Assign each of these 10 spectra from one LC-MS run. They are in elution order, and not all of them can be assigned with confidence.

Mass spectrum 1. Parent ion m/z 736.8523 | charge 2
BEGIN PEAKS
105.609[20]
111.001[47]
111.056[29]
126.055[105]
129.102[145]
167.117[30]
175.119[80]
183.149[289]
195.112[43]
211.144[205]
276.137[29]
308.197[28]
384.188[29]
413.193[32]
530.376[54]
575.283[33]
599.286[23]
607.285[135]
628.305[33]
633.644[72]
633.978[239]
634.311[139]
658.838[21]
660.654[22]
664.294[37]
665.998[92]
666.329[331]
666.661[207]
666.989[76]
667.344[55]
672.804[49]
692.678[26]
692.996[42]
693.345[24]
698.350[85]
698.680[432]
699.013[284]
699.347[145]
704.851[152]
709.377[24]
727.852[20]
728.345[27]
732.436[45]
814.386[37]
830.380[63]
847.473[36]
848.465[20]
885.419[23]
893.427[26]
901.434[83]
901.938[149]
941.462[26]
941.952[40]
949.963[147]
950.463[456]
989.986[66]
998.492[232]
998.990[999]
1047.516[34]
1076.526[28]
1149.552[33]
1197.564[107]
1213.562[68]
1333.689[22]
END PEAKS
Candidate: KMPSQAPM[Oxidation]EGQPR
Confidence in the match: moderate, 75%
Other contenders: KM[Oxidation]PSQAPMEGQPR [very low, 15%]
Positional isomers that this scan does not fully resolve.
Fragment matches under the best match:
- y1, 175.119
- y7, 830.380
- y11, 1213.562
- y11 2+, 607.285
- y12 2+, 672.804
- y11-CH4SO 2+, 575.283
- y12-NH3 2+, 664.294
- precursor-CH4SO 2+, 704.851
- precursor-H2O 2+, 727.852
- precursor-NH3 2+, 728.345

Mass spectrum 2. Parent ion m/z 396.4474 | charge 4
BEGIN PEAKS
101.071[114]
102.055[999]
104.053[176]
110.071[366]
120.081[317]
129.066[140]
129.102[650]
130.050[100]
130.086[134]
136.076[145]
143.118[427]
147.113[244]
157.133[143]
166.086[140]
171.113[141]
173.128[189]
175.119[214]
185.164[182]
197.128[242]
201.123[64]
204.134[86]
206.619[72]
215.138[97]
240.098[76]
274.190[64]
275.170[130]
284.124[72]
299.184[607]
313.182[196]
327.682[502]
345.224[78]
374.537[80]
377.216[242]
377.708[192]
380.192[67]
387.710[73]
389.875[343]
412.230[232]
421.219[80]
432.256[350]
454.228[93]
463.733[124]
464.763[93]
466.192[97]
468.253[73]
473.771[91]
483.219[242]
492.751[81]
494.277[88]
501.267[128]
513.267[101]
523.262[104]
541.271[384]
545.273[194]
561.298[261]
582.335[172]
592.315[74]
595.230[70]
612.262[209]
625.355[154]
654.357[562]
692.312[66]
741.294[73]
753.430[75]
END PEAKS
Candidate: EQKDEEAVLEHAGK
Confidence in the match: very high, 99%
Fragment matches:
- y1, 147.113
- y2, 204.134
- y3, 275.170
- y4, 412.230
- y4 2+, 206.619
- y5, 541.271
- y6, 654.357
- y6 2+, 327.682
- y7, 753.430
- y7 2+, 377.216
- y1-H2O, 129.102
- y1-NH3, 130.086
- y5-H2O, 523.262
- y9-H2O 2+, 468.253
- b2-H2O, 240.098
- b4-H2O, 483.219
- b5-H2O, 612.262
- a1, 102.055
- internal-LEH, 380.192
- imm(Q), 101.071
- imm(H), 110.071

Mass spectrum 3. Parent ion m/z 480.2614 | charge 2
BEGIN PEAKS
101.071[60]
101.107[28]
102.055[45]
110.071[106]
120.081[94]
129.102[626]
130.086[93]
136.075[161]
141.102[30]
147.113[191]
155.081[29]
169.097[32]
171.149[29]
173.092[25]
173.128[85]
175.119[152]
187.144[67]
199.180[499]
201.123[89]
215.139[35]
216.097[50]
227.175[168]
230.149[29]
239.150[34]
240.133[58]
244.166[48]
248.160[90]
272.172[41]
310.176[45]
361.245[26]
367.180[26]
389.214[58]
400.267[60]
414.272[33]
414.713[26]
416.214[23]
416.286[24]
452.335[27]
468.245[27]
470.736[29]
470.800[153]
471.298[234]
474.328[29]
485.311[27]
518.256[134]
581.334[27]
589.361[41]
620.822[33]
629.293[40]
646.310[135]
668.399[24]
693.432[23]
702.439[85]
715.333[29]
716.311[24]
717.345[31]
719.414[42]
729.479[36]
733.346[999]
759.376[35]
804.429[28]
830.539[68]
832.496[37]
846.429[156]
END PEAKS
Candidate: LLSQEVDR
Confidence in the match: very high, 99%
Fragment matches:
- y1, 175.119
- y3, 389.214
- y4, 518.256
- y5, 646.310
- y6, 733.346
- y6 2+, 367.180
- y7, 846.429
- b2, 227.175
- y5-NH3, 629.293
- y6-H2O, 715.333
- y7-H2O 2+, 414.713
- a2, 199.180
- internal-LS-CO, 173.128
- internal-LS, 201.123
- internal-SQ, 216.097
- imm(Q), 101.071
- imm(E), 102.055

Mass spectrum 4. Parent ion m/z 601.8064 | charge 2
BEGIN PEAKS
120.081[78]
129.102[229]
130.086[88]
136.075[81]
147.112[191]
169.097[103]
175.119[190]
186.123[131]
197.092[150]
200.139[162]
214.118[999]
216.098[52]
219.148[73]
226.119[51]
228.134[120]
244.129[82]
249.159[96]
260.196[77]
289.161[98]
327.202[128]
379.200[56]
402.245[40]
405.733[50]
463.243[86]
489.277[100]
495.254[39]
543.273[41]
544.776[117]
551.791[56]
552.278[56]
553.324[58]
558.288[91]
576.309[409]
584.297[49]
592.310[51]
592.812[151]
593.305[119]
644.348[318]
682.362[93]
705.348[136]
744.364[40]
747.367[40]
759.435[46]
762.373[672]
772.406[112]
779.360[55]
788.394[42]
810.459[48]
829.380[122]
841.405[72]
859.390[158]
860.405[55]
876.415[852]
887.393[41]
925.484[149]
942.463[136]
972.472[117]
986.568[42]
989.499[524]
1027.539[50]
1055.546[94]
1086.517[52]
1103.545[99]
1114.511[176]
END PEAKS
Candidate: VNLNGESSINR
Confidence in the match: very high, 99%
Fragment matches:
- y1, 175.119
- y2, 289.161
- y3, 402.245
- y4, 489.277
- y5, 576.309
- y6, 705.348
- y7, 762.373
- y8, 876.415
- y9, 989.499
- y9 2+, 495.254
- y10, 1103.545
- y10 2+, 552.278
- b2, 214.118
- b3, 327.202
- y7-H2O, 744.364
- y8-NH3, 859.390
- y9-NH3, 972.472
- y10-NH3, 1086.517
- y10-H2O 2+, 543.273
- b2-NH3, 197.092
- a2, 186.123
- internal-NL-CO, 200.139
- internal-NL, 228.134

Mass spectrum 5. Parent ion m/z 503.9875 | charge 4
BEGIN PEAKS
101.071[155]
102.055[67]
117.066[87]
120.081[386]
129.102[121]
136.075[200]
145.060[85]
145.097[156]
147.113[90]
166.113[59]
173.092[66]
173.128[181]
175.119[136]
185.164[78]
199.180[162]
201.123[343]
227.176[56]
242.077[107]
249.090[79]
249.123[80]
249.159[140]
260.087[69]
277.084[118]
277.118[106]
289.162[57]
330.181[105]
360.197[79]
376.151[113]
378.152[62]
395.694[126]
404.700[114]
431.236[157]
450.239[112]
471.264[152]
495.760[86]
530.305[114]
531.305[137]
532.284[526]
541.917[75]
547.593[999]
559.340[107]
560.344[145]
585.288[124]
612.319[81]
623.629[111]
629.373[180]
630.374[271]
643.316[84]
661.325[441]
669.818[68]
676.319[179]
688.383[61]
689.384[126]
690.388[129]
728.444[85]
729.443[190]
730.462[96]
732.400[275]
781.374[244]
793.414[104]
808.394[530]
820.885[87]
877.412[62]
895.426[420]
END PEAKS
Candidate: GSDIPEEDRDYYLERR
Confidence in the match: high, 90%
Fragment matches:
- y1, 175.119
- y2 2+, 166.113
- y6 2+, 450.239
- y9 2+, 643.316
- y12 2+, 820.885
- y12 3+, 547.593
- y13 3+, 585.288
- y14 3+, 623.629
- b2, 145.060
- b3, 260.087
- y5-NH3 2+, 360.197
- b3-H2O, 242.077
- a2, 117.066
- imm(E), 102.055
- imm(Y), 136.075
Likely co-fragmented peptide: LSFETAANR, charge 2, m/z 504.76; its peaks: b2 201.123, y2 289.162, y4 431.236, y5 532.284, y6 661.325, y7 808.394, y8 895.426

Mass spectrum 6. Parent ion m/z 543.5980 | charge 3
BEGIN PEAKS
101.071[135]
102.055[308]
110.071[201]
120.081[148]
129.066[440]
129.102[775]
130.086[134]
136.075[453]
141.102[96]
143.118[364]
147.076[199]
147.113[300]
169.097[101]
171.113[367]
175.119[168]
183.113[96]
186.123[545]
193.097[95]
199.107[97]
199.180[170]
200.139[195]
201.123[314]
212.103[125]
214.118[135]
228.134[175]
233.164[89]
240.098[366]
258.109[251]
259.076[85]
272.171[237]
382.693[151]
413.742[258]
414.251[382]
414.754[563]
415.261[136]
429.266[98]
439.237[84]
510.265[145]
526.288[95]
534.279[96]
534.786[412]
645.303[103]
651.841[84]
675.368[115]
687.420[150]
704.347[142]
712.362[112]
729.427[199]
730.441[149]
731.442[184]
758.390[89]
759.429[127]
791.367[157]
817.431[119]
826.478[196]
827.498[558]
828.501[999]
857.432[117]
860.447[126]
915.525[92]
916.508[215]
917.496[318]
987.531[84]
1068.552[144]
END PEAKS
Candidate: NVEM[Oxidation]APTEVVQMHK
Confidence in the match: low, 60%
Fragment matches:
- y1, 147.113
- y9, 1068.552
- y9 2+, 534.786
- b2, 214.118
- y1-H2O, 129.102
- y1-NH3, 130.086
- a2, 186.123
- imm(Q), 101.071
- imm(E), 102.055
- imm(H), 110.071

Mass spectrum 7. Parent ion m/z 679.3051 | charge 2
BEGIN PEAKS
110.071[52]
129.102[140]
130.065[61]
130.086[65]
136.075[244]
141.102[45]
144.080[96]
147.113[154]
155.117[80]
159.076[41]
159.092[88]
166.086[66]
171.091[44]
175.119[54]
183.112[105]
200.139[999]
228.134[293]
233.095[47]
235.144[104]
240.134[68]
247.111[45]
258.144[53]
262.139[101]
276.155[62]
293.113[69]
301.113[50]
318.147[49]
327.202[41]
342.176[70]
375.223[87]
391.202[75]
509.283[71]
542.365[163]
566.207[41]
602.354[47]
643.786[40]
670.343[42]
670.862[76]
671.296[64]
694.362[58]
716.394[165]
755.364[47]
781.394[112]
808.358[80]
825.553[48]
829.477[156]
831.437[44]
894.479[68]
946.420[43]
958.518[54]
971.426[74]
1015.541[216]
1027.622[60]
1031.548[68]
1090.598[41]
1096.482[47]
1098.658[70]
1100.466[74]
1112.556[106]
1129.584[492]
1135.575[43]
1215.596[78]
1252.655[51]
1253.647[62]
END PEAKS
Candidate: ASVEYHFFDDK
Confidence in the match: very high, 99%
Fragment matches:
- y1, 147.113
- y2, 262.139
- y5, 671.296
- y6, 808.358
- y7, 971.426
- y8, 1100.466
- y10 2+, 643.786
- b2, 159.076
- b3, 258.144
- b9, 1096.482
- y1-H2O, 129.102
- y1-NH3, 130.086
- b3-H2O, 240.134
- imm(H), 110.071
- imm(Y), 136.075
Likely co-fragmented peptide: NINGEINNIVEK, charge 2, m/z 678.86; its peaks: b2 228.134, y2 276.155, b3 342.176, y3 375.223, y6 716.394, b7 755.364, y7 829.477, y8 958.518, y9 1015.541, y10 1129.584

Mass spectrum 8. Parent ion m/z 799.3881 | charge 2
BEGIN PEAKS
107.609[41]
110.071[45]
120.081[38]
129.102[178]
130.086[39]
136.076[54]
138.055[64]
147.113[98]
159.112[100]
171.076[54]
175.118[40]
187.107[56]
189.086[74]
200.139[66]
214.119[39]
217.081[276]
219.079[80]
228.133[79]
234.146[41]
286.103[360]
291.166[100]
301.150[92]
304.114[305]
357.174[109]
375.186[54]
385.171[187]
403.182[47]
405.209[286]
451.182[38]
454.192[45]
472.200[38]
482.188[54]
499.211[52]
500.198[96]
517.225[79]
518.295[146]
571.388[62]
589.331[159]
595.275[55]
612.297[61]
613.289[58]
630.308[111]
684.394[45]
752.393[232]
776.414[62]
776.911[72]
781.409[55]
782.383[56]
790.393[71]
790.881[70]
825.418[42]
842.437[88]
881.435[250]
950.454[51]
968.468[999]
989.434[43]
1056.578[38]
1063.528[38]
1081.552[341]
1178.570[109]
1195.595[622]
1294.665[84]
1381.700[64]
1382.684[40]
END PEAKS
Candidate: TDSVNLSEYAINGSK
Confidence in the match: very high, 99%
Fragment matches:
- y1, 147.113
- y2, 234.146
- y3, 291.166
- y4, 405.209
- y5, 518.295
- y6, 589.331
- y7, 752.393
- y8, 881.435
- y9, 968.468
- y10, 1081.552
- y11, 1195.595
- y12, 1294.665
- y13, 1381.700
- b2, 217.081
- b3, 304.114
- b4, 403.182
- b5, 517.225
- b6, 630.308
- y1-H2O, 129.102
- y1-NH3, 130.086
- y9-H2O, 950.454
- y11-NH3, 1178.570
- b3-H2O, 286.103
- b4-H2O, 385.171
- b5-H2O, 499.211
- b5-NH3, 500.198
- b6-H2O, 612.297
- a2, 189.086
- a4, 375.186
- precursor-NH3 2+, 790.881
- internal-SV-CO, 159.112
- internal-SV, 187.107
- internal-NL-CO, 200.139
- internal-VN, 214.119
- internal-NL, 228.133
- internal-SVN, 301.150
- internal-SEYA, 451.182
- imm(Y), 136.076

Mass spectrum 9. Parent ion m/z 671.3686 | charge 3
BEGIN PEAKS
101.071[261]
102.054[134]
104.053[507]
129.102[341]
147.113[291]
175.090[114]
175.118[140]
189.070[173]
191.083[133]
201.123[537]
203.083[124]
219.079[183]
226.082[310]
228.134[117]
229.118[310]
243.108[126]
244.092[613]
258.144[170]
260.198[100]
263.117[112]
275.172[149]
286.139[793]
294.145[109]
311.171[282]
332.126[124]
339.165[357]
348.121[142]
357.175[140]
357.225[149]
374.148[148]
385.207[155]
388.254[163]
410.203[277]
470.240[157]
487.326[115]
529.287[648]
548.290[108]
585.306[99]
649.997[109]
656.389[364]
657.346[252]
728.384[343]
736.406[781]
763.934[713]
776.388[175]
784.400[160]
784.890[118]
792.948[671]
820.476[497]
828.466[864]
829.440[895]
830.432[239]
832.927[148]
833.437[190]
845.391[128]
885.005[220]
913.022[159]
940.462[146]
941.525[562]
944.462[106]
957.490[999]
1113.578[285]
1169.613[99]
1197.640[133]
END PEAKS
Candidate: ENIALC[Carbamidomethyl]GSSNRPIIVLQK
Confidence in the match: very high, 99%
Fragment matches:
- y1, 147.113
- y2, 275.172
- y3, 388.254
- y4, 487.326
- y12 2+, 656.389
- y13 2+, 736.406
- y14 2+, 792.948
- y15 2+, 828.466
- y16 2+, 885.005
- b2, 244.092
- b3, 357.175
- b8, 845.391
- y1-H2O, 129.102
- y2-NH3, 258.144
- b2-H2O, 226.082
- b3-H2O, 339.165
- b4-H2O, 410.203
- a1, 102.054
- imm(Q), 101.071
Likely co-fragmented peptide: DIGVQTAQPWAR, charge 2, m/z 671.35; its peaks: y1 175.118, b2 229.118, b3 286.139, b4 385.207, y4 529.287, y5 657.346, y6 728.384, y8 957.490, y10 1113.578

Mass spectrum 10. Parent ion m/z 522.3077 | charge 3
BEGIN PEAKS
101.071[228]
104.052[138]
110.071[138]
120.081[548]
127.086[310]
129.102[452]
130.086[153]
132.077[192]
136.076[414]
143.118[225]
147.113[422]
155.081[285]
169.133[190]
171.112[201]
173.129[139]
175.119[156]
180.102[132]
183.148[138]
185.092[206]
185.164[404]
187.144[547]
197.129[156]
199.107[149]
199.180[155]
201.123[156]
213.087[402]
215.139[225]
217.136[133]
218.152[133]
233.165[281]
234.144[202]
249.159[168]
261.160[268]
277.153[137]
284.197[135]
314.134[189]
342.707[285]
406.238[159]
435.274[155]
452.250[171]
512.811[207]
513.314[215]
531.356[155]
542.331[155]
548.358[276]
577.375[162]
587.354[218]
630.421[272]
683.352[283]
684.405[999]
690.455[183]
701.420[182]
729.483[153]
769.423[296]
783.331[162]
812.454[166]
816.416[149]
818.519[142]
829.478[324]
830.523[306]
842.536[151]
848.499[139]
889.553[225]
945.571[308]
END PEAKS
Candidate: GLLEQNLLPTITPR
Confidence in the match: high, 90%
Fragment matches:
- y1, 175.119
- y5, 587.354
- y6, 684.405
- y6 2+, 342.707
- y9 2+, 512.811
- b2, 171.112
- b3, 284.197
- a2, 143.118
- imm(Q), 101.071
- y9 2+ isotope, 513.314

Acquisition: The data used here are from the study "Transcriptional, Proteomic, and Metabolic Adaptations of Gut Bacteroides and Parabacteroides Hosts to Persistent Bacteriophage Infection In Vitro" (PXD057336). The sample was digested using trypsin. Acquired on Orbitrap Exploris 480 with HCD.